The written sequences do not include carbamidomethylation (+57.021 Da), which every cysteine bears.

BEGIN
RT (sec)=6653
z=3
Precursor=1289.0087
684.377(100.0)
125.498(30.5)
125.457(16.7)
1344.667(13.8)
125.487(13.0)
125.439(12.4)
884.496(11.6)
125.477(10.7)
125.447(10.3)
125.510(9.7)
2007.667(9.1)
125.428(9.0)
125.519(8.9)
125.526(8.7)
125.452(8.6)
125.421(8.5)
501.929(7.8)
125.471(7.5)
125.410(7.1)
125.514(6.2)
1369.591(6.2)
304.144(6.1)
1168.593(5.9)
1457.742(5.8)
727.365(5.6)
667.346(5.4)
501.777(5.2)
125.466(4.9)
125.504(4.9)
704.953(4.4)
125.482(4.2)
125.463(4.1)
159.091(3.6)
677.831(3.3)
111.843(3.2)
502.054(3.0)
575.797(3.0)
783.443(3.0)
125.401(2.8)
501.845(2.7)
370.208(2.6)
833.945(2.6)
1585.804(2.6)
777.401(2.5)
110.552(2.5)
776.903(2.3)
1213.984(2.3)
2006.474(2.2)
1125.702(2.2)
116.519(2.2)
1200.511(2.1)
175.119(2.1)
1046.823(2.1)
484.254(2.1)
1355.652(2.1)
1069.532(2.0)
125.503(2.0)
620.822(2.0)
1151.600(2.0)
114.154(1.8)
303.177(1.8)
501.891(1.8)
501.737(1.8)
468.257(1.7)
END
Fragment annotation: 175.12 [y1]; 303.18 [y2]; 684.38 [y6]; 783.44 [y7]; 884.50 [y8]; 1344.67 [y13]; 1457.74 [y14]; 1585.80 [y15]; 484.25 [b4]; 1069.53 [b10]; 1168.59 [b11]; 667.35 [y6-NH3]; 370.21 [internal-LQQ]; 468.26 [internal-PWLA]; 159.09 [imm W]
Sequences that fit:
- SPWLAGNELTVADVVLWSVLQQIGGCSVTVPANVQR picked at isotope +1 (90%)
Modified residues: only the fixed ones
Elemental formula: C172H275N47O52S
Monoisotopic mass: 3863.0040 Da
Matched intensity: 37%
Precursor neutral mass: 3864.004 Da (M+1 peak)
Stretches of unproven order: S1-L4, A5-T10, A12-Q21, G24-V28, P31-V34

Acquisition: The analysed material came from Homo sapiens. Experimental condition: material: Burkitt lymphoma cells; extract: whole proteome; method: Q Exactive LC-MS/MS. The digesting enzyme was trypsin. Method used for fragmentation: HCD.